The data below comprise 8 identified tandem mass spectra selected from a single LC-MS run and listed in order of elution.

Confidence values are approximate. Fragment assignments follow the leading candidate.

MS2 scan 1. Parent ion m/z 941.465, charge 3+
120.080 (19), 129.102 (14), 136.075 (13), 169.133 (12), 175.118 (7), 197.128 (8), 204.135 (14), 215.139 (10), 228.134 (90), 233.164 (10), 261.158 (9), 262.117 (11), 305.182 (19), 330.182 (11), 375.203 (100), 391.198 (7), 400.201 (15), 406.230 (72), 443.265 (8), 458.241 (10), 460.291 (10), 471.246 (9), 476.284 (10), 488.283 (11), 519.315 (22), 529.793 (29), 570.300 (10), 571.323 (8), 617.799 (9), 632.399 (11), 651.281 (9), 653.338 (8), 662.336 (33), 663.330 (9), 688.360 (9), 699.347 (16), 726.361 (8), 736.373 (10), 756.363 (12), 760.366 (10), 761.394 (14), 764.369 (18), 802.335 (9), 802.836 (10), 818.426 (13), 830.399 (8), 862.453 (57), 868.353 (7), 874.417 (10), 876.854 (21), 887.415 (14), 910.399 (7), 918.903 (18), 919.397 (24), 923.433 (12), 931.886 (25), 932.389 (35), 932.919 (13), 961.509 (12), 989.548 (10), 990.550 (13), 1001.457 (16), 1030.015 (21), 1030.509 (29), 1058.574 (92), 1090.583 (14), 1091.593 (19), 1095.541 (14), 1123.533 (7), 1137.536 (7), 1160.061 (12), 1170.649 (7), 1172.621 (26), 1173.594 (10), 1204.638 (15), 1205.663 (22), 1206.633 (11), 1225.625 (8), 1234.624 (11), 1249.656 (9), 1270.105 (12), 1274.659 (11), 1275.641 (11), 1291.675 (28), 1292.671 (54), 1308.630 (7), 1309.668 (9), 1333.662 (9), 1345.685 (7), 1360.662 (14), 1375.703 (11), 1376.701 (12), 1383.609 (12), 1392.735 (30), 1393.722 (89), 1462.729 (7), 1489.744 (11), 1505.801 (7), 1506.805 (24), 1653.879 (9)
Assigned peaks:
662.34,y(6)
761.39,y(7) +V
862.45,y(8) +T
961.51,y(9) +V
1058.57,y(10) +P
529.79,y(10)++
1172.62,y(11) +N
1360.66,y(13) +GM
1489.74,y(14) +E
1030.02,y(19)++
1095.54,y(20)++ +M
1160.06,y(21)++ +E
1270.11,y(23)++ +GY
764.37,b(7)
617.80,b(11)++
1333.66,b(12) +V
1462.73,b(13) +E
760.37,b(14)++ +G
129.10,y(1)-H2O
736.37,a(7)
391.20,GLGY internal
400.20,PC[+71.0371]K internal
699.35,PC[+71.0371]KAVE internal
136.08,imm. Y
1030.51,y(19)++ M+1
Hits:
- LGLGYEMPC[+71.0371]KAVEGMNPVTVAEEVSK (confidence 90%)
Neutral mass: 2821.373 Da
Probable second peptide in the scan: INFLTSNTEDLLITTGK/2 at m/z 940.51, with y(2) 204.14, b(2) 228.13, y(3) 305.18, b(3) 375.20, y(4) 406.23, b(4) 488.28, y(5) 519.32, y(6) 632.40, y(9) 989.55, y(11) 1204.64, y(12) 1291.68, y(14) 1505.80

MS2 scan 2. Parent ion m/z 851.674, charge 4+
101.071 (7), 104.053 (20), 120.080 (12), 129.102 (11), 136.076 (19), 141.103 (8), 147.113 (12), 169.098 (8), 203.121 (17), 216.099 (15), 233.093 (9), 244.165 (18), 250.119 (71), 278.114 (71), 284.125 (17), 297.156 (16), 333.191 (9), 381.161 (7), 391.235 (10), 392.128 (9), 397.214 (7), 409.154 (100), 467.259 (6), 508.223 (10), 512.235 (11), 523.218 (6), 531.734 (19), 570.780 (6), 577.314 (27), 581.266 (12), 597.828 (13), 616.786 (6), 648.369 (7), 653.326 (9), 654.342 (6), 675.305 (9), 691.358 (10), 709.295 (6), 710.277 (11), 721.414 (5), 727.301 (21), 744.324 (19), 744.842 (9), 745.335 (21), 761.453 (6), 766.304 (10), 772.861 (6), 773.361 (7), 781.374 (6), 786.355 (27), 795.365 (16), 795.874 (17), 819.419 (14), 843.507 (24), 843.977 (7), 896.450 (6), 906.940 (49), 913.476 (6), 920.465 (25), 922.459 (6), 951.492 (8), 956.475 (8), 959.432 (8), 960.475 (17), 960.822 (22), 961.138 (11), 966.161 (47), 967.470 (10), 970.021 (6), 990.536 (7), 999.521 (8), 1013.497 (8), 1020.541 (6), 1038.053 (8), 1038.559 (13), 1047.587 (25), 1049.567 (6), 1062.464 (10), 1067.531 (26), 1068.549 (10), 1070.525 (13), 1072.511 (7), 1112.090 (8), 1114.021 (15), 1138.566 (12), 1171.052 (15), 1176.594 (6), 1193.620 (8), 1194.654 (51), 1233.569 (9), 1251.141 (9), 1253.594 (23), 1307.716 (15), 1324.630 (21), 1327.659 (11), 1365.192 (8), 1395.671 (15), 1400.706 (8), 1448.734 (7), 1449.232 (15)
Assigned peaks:
147.11,y(1) +K
244.17,y(2) +P
391.24,y(3) +F
648.37,y(5) +KE
761.45,y(6) +I
1047.59,y(9) +GTQ
1194.65,y(10) +F
597.83,y(10)++
1038.05,y(18)++
1448.73,y(25)++
966.16,y(25)+++
278.11,b(2) +NY
409.15,b(3) +M
508.22,b(4) +V
129.10,y(1)-H2O
392.13,b(3)-NH3
781.37,b(13)-H2O++
250.12,a(2)
381.16,a(3)
284.13,PAD internal
512.24,PADLD internal
101.07,imm. Q
104.05,imm. M
120.08,imm. F
136.08,imm. Y
1038.56,y(18)++ M+1
1449.23,y(25)++ M+1
Hits:
- NYMVPADLDYFHLTSNNTIFGTQIKEFPK (confidence 90%)
Backbone bonds with an ion: 11 of 28 | Neutral mass: 3402.667 Da

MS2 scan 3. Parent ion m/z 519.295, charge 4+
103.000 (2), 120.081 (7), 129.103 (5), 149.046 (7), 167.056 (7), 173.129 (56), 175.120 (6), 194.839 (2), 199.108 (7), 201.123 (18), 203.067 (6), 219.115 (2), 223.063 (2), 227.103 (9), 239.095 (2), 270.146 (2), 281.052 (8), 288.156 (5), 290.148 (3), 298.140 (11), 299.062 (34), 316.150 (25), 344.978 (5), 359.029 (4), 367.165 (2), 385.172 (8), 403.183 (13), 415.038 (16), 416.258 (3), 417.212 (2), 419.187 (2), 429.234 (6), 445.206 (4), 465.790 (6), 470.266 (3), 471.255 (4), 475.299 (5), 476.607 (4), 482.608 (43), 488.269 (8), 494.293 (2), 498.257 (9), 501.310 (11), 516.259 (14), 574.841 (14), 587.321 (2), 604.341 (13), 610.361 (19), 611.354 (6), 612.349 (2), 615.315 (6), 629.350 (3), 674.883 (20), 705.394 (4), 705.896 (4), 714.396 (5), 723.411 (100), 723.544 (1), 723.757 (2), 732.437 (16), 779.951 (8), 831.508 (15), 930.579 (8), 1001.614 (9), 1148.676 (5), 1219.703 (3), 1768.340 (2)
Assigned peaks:
175.12,y(1) +R
475.30,y(4) +TAK
604.34,y(5) +E
732.44,y(6) +K
831.51,y(7) +V
416.26,y(7)++
930.58,y(8) +V
465.79,y(8)++
1001.61,y(9) +A
501.31,y(9)++
1148.68,y(10) +F
574.84,y(10)++
1219.70,y(11) +A
610.36,y(11)++
674.88,y(12)++ +E
723.41,y(13)++ +P
482.61,y(13)+++
779.95,y(14)++ +L
201.12,b(2) +SL
288.16,b(3) +S
403.18,b(4) +D
516.26,b(5) +L
629.35,b(6) +L
587.32,y(5)-NH3
714.40,y(13)-H2O++
270.15,b(3)-H2O
385.17,b(4)-H2O
498.26,b(5)-H2O
173.13,a(2)
488.27,a(5)
199.11,PE-CO internal
203.07,SD internal
219.12,AF internal
227.10,PE internal
290.15,AFA internal
298.14,PEA internal
316.15,LSD internal
429.23,LSDL internal
445.21,PEAF internal
615.32,PEAFAV internal
120.08,imm. F
Hits:
- SLSDLLPEAFAVVKETAKR (confidence 99%)
Backbone bonds with an ion: 15 of 18 | Neutral mass: 2073.151 Da

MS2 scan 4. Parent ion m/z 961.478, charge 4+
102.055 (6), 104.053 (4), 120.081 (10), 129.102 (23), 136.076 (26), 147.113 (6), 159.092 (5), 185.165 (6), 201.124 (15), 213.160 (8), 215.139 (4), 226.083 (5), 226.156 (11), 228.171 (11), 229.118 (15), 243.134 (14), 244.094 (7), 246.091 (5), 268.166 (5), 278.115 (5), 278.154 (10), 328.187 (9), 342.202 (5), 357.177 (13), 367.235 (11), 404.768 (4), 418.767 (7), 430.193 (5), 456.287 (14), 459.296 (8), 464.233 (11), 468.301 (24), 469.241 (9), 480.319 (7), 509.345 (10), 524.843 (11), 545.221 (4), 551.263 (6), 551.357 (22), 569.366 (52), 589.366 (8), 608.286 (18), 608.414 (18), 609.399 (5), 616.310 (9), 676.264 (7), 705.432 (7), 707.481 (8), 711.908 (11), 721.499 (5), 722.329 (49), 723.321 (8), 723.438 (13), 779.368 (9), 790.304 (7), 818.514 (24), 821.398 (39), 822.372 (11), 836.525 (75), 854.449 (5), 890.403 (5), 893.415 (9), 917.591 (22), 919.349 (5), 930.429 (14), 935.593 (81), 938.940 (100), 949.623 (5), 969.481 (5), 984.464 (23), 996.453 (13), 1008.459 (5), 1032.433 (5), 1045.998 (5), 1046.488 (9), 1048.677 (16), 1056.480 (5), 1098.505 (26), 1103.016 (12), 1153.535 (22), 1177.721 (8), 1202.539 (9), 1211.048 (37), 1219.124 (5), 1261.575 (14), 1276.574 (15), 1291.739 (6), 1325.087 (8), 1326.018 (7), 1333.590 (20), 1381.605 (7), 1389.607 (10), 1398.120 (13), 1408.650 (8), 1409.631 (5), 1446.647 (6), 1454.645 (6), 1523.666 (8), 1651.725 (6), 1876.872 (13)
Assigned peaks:
147.11,y(1) +K
278.15,y(2) +M
464.23,y(3) +W
551.26,y(4) +S
608.29,y(5) +G
722.33,y(6) +N
821.40,y(7) +V
984.46,y(8) +Y
1098.51,y(9) +N
1261.58,y(10) +Y
1408.65,y(11) +F
1523.67,y(12) +D
1651.73,y(13) +Q
890.40,y(14)++ +K
1876.87,y(15) +P
938.94,y(15)++
996.45,y(16)++ +D
1046.00,y(17)++ +V
1103.02,y(18)++ +N
1153.54,y(19)++ +T
1211.05,y(20)++ +D
1276.57,y(21)++ +M
1333.59,y(22)++ +N
1398.12,y(23)++ +E
1454.65,y(24)++ +L
229.12,b(2) +EV
328.19,b(3) +V
456.29,b(4) +K
569.37,b(5) +I
723.44,b(7) +PG
836.53,b(8) +I
418.77,b(8)++
935.59,b(9) +V
468.30,b(9)++
1048.68,b(10) +L
524.84,b(10)++
1177.72,b(11) +E
589.37,b(11)++
711.91,b(13)++ +NM
129.10,y(1)-H2O
930.43,y(15)-NH3++
1202.54,y(20)-NH3++
1325.09,y(22)-NH3++
1389.61,y(23)-NH3++
551.36,b(5)-H2O
705.43,b(7)-H2O
818.51,b(8)-H2O
917.59,b(9)-H2O
459.30,b(9)-H2O++
102.06,a(1)
201.12,a(2)
185.17,IV-CO internal
213.16,IV internal
215.14,LE-CO internal
226.08,EN-H2O internal
226.16,PK internal
228.17,VK internal
243.13,LE internal
244.09,EN internal
246.09,NM internal
268.17,IPG internal
278.12,YN internal
342.20,VLE internal
357.18,LEN internal
367.24,PGIV internal
430.19,DTNV internal
469.24,DPKQ internal
480.32,PGIVL internal
616.31,PKQDF internal
779.37,PKQDFY internal
104.05,imm. M
120.08,imm. F
136.08,imm. Y
159.09,imm. W
Hits:
- EVVKIPGIVLENMDTNVDPKQDFYNYVNGSWMK (confidence 99%)
Backbone bonds with an ion: 30 of 32 | Neutral mass: 3841.883 Da

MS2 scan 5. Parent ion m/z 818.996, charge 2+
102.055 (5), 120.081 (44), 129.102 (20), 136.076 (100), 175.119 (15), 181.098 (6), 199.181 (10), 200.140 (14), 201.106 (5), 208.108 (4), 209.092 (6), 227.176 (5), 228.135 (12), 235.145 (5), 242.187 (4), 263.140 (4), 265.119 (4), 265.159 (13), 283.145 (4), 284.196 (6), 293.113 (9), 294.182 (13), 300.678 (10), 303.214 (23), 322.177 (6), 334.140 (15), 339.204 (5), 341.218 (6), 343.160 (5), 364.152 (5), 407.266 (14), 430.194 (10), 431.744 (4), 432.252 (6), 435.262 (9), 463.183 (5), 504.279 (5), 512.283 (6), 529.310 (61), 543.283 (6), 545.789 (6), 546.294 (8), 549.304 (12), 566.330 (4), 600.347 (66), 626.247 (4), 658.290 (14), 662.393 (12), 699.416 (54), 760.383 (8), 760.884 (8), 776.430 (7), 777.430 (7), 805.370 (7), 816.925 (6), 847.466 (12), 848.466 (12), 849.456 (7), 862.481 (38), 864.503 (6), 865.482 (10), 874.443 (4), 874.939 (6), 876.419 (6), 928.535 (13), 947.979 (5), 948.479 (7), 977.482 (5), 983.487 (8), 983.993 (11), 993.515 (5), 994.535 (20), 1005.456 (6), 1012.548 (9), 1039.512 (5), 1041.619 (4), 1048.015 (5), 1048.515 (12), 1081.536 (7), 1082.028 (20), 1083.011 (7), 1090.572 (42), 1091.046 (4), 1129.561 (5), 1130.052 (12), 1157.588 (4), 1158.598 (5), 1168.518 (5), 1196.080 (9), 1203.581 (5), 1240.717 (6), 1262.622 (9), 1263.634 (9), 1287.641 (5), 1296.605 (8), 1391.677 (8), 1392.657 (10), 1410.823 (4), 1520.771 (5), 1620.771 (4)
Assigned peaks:
928.54,y(8)
1041.62,y(9) +L
1240.72,y(11) +AQ
1410.82,y(13) +GL
227.18,b(2) +II
284.20,b(3) +G
129.10,y(1)-H2O
199.18,a(2)
102.06,imm. E
Hits:
- IIGLAQLPLEISLEK (confidence 90%)
Backbone bonds with an ion: 5 of 14 | Neutral mass: 1635.977 Da

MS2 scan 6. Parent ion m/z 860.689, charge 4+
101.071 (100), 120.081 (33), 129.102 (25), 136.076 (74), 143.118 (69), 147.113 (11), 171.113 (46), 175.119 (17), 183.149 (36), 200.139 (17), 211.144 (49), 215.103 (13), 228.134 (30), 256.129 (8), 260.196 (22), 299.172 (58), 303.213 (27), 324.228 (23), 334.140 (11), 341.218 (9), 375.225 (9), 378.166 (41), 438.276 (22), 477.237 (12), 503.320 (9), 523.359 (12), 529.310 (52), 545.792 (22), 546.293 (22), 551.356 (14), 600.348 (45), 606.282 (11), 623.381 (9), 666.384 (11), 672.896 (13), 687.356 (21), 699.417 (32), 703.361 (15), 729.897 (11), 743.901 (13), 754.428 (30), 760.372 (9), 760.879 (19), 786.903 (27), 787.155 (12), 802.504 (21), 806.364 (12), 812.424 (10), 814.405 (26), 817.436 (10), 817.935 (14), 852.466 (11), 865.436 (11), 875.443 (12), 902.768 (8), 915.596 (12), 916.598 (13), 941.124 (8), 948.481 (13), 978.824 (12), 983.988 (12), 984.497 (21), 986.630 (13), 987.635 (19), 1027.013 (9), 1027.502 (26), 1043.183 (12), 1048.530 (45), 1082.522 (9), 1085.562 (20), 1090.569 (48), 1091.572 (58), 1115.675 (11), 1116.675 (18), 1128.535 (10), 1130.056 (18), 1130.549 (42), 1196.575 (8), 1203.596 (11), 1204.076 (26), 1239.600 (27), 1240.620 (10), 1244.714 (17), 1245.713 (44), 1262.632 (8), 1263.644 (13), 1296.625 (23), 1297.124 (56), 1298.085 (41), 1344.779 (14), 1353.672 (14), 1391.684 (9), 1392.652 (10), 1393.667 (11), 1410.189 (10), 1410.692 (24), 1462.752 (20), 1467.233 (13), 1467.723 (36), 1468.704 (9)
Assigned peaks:
175.12,y(1) +R
303.21,y(2) +K
529.31,y(4) +PE
600.35,y(5) +A
699.42,y(6) +V
1090.57,y(9) +PMY
545.79,y(9)++
1262.63,y(11) +GD
171.11,b(2) +AV
299.17,b(3) +Q
865.44,y(15)-H2O++
143.12,a(2)
324.23,PLL internal
334.14,DAF internal
341.22,LLN internal
551.36,PLLNI internal
666.38,PLLNID internal
101.07,imm. Q
120.08,imm. F
136.08,imm. Y
546.29,y(9)++ M+1
1091.57,y(9) M+1
1263.64,y(11) M+1
Hits:
- AVQPLLNIDAFYEAFDIKEGDPMYVAPEKR (confidence 90%)
Backbone bonds with an ion: 9 of 29 | Neutral mass: 3438.727 Da
Probable second peptide in the scan: DVYVEEAISVLKDLK/2 at m/z 860.98, with y(1) 147.11, b(2) 215.10, y(2) 260.20, y(3) 375.23, b(3) 378.17, b(4) 477.24, y(4) 503.32, b(5) 606.28, y(7) 802.50, b(7) 806.36, y(9) 986.63, y(10) 1115.68, y(11) 1244.71

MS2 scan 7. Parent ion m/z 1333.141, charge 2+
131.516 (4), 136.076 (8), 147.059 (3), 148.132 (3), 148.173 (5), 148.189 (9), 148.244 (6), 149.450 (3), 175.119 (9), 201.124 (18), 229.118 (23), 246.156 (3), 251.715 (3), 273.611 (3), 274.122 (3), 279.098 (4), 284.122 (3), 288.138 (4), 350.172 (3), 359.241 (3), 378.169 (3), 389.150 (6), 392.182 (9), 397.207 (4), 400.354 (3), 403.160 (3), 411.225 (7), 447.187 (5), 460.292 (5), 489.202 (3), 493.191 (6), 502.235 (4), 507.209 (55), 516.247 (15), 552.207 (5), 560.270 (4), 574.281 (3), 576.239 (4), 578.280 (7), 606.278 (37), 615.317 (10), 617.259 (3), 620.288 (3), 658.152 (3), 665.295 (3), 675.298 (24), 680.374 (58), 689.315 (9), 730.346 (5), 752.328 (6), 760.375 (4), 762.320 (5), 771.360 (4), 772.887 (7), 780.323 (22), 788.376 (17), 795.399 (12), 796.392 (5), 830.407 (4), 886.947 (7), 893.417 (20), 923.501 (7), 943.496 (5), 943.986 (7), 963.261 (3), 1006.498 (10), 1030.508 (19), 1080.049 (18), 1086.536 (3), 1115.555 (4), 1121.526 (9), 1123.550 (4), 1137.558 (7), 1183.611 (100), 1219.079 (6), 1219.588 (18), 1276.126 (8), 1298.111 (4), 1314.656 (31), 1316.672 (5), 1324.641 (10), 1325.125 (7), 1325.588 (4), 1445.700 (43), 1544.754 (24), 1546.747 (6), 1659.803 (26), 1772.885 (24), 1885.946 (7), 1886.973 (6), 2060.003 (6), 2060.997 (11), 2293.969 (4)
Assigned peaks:
175.12,y(1) +R
246.16,y(2) +A
359.24,y(3) +L
460.29,y(4) +T
680.37,y(6) +GY
795.40,y(7) +D
923.50,y(8) +K
1183.61,y(10) +PY
1314.66,y(11) +M
1445.70,y(12) +M
1544.75,y(13) +V
772.89,y(13)++
1659.80,y(14) +D
830.41,y(14)++
1772.89,y(15) +L
886.95,y(15)++
1885.95,y(16) +I
943.50,y(16)++
2060.00,y(17) +C[+71.0371]
1030.51,y(17)++
1080.05,y(18)++ +V
1137.56,y(19)++ +D
1219.08,y(20)++ +Y
229.12,b(2) +DI
392.18,b(3) +Y
507.21,b(4) +D
606.28,b(5) +V
780.32,b(6) +C[+71.0371]
893.42,b(7) +I
1006.50,b(8) +L
1121.53,b(9) +D
489.20,b(4)-H2O
762.32,b(6)-H2O
201.12,a(2)
578.28,a(5)
752.33,a(6)
1324.64,prec-NH3++
274.12,VC[+71.0371] internal
279.10,YD internal
288.14,C[+71.0371]I internal
378.17,YDV internal
389.15,DVC[+71.0371] internal
502.24,DVC[+71.0371]I internal
516.25,C[+71.0371]ILD internal
136.08,imm. Y
2061.00,y(17) M+1
Hits:
- DIYDVC[+71.0371]ILDVMMPYKDGYTLAR (confidence 90%)
Neutral mass: 2664.267 Da

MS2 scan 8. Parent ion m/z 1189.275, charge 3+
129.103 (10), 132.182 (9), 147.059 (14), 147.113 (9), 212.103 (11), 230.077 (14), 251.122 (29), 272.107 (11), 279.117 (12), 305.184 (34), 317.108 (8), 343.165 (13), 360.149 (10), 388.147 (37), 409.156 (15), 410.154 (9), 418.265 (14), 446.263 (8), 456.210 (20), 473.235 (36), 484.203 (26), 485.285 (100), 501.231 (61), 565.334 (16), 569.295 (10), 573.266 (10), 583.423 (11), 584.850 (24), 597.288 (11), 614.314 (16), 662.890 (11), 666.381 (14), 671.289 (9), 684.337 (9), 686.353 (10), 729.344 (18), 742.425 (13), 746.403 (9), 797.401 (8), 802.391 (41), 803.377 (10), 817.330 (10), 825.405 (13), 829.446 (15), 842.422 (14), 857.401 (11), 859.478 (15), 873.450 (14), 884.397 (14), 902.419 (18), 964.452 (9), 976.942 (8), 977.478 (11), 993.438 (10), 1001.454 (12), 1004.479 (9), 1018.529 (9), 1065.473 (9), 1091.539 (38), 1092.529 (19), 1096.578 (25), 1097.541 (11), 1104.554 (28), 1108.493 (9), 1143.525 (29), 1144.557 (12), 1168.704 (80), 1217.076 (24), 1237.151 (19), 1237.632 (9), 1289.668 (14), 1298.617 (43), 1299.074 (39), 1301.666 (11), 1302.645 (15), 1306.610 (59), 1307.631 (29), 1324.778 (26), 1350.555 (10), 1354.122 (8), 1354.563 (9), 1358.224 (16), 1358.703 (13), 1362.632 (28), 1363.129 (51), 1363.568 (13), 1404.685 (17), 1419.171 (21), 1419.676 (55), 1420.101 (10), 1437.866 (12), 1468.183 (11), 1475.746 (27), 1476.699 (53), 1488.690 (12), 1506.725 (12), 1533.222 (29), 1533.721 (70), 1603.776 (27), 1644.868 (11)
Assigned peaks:
147.11,y(1) +K
446.26,y(4) +GIE
746.40,y(7) +GKD
859.48,y(8) +L
1168.70,y(11) +PVI
584.85,y(11)++
1324.78,y(13) +GV
662.89,y(13)++
1437.87,y(14) +I
1237.15,y(23)++
1301.67,y(24)++ +E
1358.22,y(25)++ +L
279.12,b(2) +MF
964.45,b(8)
129.10,y(1)-H2O
251.12,a(2)
Hits:
- MFPC[+71.0371]STLLEGEYGLNDLC[+71.0371]IGVPVILGKDGIEK (confidence 90%)
Neutral mass: 3564.803 Da
Probable second peptide in the scan: ETVTEENVADVVSMMSGIPVNR/2 at m/z 1189.07, with y(4) 485.29, y(7) 742.43, y(10) 1091.54, y(12) 1289.67

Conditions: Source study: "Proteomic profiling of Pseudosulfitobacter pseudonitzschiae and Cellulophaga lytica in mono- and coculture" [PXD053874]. Organisms in this study: Cellulophaga lytica and Pseudosulfitobacter pseudonitzschiae. Conditions of this sample: material: cells from agar colonies; medium: RMAR agar (1.2% agar). Digested with trypsin. For these measurements the instrument was Orbitrap Exploris 480 and fragmentation was done by HCD.